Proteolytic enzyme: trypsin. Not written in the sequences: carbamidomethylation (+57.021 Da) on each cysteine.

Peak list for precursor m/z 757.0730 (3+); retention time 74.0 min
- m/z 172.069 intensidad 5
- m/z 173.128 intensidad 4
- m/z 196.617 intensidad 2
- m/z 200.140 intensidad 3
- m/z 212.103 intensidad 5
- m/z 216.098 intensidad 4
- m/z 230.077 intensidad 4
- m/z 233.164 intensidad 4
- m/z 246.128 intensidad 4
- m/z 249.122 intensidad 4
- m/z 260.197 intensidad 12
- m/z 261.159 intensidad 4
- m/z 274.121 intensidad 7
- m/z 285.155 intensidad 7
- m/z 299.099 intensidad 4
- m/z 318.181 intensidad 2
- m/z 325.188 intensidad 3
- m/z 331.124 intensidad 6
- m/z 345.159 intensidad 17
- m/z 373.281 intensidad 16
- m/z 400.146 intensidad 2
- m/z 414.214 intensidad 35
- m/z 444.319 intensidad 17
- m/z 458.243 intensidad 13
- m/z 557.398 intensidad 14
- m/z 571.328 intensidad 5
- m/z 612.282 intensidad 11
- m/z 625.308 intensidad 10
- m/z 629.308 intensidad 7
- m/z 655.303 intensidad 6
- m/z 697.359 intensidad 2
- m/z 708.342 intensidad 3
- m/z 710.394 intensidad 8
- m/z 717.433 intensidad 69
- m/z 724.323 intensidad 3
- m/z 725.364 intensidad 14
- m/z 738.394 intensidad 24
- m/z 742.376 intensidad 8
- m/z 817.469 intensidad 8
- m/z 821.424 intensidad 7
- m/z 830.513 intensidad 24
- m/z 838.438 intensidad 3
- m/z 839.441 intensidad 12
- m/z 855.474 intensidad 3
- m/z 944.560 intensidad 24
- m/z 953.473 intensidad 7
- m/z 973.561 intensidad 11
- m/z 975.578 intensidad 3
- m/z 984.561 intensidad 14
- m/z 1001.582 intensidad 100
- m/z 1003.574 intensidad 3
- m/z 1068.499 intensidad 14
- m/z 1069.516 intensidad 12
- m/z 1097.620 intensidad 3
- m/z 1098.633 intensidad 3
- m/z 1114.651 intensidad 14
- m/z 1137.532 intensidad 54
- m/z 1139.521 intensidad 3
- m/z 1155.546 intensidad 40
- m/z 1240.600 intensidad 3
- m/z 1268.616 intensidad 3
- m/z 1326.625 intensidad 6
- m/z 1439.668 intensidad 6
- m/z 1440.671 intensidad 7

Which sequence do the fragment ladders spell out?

For precursor m/z 757.0730 and charge 3+: neutral mass 2268.197 Da.

y series from the C-terminal end, starting value H2O + H+ (19.018):
y2 260.197: +241.179 = possibly K + L/I (order not shown)
y3 373.281: +113.084 = L/I
y4 444.319: +71.038 = A
y5 557.398: +113.079 = L/I
y6 717.433: +160.035 = C(+57.02)
y7 830.513: +113.080 = L/I
y8 944.560: +114.047 = N
y9 1001.582: +57.022 = G
y10 1114.651: +113.069 = L/I
End of the y ladder to MH+: 1154.55 = an unread stretch

b ladder (N-terminus first), start = proton (1.007):
b? 414.214: +413.207 = an unread stretch
b? 625.308: +211.094 = possibly N + P (order not shown)
b? 738.394: +113.086 = L/I
b? 839.441: +101.047 = T
b? 953.473: +114.032 = N
b? 1068.499: +115.026 = D
b? 1155.546: +87.047 = S
b? 1268.616: +113.070 = L/I

The steps fix [413.207 Da][211.094 Da]LTNDSLGNLCLAL[241.179 Da], where a mass stands for residues that they leave open. Mass does not tell L from I, so L stands for either.

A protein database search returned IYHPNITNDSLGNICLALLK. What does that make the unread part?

413.207 Da is IYH, whose residues add up to 413.206.
211.094 Da is PN, whose residues add up to 211.096.
241.179 Da is LK, whose residues add up to 241.179.
Whole peptide: calculated 2268.194 Da, measured 2268.197.

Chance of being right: 0.99
Assigned peaks:
  260.197 y2
  373.281 y3
  444.319 y4
  557.398 y5
  717.433 y6
  830.513 y7
  944.560 y8
  1001.582 y9
  1114.651 y10
  414.214 b3
  625.308 b5
  738.394 b6
  839.441 b7
  953.473 b8
  1068.499 b9
  1155.546 b10
  1268.616 b11
  984.561 y9-17
  821.424 b7-18
  1137.532 b10-18
  710.394 a6
  212.103 internal PN
  216.098 internal TN
  230.077 internal ND
  246.128 internal IC-28
  274.121 internal IC
  285.155 internal LGN
  325.188 internal PNI
  331.124 internal TND
  345.159 internal CLA
  458.243 internal ICLA
  655.303 internal PNITND